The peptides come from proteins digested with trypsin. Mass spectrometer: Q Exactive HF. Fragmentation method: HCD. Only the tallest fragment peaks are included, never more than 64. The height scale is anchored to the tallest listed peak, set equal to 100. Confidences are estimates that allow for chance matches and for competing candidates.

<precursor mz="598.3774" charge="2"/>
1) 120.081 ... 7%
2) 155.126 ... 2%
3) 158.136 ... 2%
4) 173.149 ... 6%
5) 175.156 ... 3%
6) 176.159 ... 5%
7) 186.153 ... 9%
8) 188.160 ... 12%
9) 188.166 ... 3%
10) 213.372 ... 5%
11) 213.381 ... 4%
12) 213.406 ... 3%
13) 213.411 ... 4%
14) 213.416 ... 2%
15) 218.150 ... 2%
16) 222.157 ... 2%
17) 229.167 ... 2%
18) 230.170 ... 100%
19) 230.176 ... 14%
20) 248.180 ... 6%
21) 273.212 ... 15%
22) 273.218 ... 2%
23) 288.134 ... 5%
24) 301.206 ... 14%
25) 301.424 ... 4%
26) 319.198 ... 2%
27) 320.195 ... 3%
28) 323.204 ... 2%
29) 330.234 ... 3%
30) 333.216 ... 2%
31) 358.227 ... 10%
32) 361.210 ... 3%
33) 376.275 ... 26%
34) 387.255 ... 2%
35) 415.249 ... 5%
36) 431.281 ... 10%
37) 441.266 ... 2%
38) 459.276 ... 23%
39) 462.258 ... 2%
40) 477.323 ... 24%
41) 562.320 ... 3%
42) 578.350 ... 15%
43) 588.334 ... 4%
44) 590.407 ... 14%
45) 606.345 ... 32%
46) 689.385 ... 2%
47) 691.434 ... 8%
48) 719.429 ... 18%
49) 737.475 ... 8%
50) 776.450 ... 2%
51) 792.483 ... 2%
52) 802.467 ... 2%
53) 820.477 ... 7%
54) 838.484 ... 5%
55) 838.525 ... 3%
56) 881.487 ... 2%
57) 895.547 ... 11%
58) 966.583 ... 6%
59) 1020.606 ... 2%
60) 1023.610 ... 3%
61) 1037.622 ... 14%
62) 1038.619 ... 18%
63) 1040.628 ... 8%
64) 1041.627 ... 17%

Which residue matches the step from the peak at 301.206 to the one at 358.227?
Difference 57.021, in line with glycine (G) (residue mass 57.021).

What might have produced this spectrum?
[TMT6plex]-AGTFLTK[TMT6plex]
Chance of being right: 99%

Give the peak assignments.
120.081 [imm(F)] | 230.170 [cleaved tag] | 273.212 [a1] | 301.206 [b1] | 330.234 [a2] | 358.227 [b2] | 376.275 [y1] | 431.281 [a3] | 441.266 [b3-18] | 459.276 [b3] | 477.323 [y2] | 578.350 [a4] | 588.334 [b4-18] | 590.407 [y3] | 606.345 [b4] | 691.434 [a5] | 719.429 [b5] | 737.475 [y4] | 792.483 [a6] | 802.467 [b6-18] | 820.477 [b6] | 838.525 [y5] | 895.547 [y6]